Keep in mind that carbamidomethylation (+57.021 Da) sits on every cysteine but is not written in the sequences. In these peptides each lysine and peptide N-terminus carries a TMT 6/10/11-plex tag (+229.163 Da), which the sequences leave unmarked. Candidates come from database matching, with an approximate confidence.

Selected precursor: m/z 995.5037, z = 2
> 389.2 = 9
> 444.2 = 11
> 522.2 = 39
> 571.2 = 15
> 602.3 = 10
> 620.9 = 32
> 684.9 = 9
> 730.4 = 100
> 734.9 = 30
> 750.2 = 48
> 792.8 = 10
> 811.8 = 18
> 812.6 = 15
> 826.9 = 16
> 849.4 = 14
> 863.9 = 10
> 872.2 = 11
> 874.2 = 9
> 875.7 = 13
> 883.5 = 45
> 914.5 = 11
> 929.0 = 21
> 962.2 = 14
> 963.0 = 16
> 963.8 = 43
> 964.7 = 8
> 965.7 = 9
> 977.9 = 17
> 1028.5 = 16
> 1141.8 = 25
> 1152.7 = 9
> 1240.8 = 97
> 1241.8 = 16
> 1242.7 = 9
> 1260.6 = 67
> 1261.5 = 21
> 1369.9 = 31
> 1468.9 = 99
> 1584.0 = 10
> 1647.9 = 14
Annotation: 522.2 -> y4; 750.2 -> y6; 849.4 -> y7; 962.2 -> y8; 1260.6 -> y11; 1647.9 -> y15; 444.2 -> b2; 602.3 -> b4; 730.4 -> b5; 914.5 -> b7; 1028.5 -> b8; 1141.8 -> b9; 1240.8 -> b10; 1369.9 -> b11; 1468.9 -> b12; 1584.0 -> b13; 389.2 -> y3-H2O; 1241.8 -> b10 isotope; 1261.5 -> y11 isotope
Possible sequences:
* ITTGQPSNLVEVDCLD, probability 0.99
Theoretical neutral mass: 1988.9928 Da
Mass error: +0.0 ppm
Backbone bonds with an ion: 11 of 15
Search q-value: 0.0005
Protein match: Citrate lyase alpha chain (PAPYR_9652, A0ABQ8U7X2)
Location: 606-621
Observed mass: 1988.993 Da
Cleavage: one end was not made by the enzyme

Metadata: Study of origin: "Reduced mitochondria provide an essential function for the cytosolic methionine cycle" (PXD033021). This sample is of Paratrimastix pyriformis origin. Conditions of this sample: material: cells; tmt channels: differential centrifugation subcellular fractions (LOPIT). Digestion protease: trypsin. Precursors were fragmented using CID; instrument: Orbitrap Fusion. Expect fragment mass errors of up to 0.5 m/z.